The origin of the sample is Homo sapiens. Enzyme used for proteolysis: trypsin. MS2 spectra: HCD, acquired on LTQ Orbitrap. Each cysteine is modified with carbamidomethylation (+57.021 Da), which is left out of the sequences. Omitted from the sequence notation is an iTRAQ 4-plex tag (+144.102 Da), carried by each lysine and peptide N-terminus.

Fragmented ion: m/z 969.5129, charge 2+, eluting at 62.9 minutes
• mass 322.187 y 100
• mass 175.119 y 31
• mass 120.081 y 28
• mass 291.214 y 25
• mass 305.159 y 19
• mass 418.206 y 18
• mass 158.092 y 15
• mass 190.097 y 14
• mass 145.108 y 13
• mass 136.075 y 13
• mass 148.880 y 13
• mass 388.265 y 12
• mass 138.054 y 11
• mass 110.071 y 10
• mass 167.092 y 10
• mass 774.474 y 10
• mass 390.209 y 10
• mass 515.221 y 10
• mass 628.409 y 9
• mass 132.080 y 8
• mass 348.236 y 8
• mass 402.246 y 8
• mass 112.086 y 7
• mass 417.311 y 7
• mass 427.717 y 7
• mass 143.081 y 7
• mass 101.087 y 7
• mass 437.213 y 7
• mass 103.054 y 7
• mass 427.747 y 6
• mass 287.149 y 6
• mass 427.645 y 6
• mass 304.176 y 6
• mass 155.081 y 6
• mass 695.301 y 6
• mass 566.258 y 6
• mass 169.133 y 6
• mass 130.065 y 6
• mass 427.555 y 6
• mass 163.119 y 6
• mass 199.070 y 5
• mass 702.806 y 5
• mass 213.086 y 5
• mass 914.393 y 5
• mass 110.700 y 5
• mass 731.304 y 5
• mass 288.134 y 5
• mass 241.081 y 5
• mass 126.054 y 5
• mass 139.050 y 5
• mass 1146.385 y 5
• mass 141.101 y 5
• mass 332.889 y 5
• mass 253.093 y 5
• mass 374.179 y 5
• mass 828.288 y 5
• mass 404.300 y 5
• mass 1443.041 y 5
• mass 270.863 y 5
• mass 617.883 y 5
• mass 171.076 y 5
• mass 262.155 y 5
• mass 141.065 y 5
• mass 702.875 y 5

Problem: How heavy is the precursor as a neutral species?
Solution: 1937.011 Da; that is (m/z − 1.00728) times 2.

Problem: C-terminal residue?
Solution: R (arginine).

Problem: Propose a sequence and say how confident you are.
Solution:
  KAGTQIENIEEDFR [near certain]

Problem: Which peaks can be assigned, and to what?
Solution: [(112.086, "imm. R-17"), (120.081, "imm. F"), (145.108, "intact tag"), (158.092, "y1-17"), (175.119, "y1"), (304.176, "y2-18"), (305.159, "y2-17"), (322.187, "y2"), (417.311, "b1"), (437.213, "y3"), (566.258, "y4"), (628.409, "b4-18"), (695.301, "y5"), (774.474, "b5")]

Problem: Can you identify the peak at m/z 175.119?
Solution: The signal at m/z 175.119 is annotated y1: the last residue (R), charge 1+.

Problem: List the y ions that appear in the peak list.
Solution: y1, y2, y3, y4 and y5.

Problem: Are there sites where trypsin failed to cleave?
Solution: It contains 1, located after K1.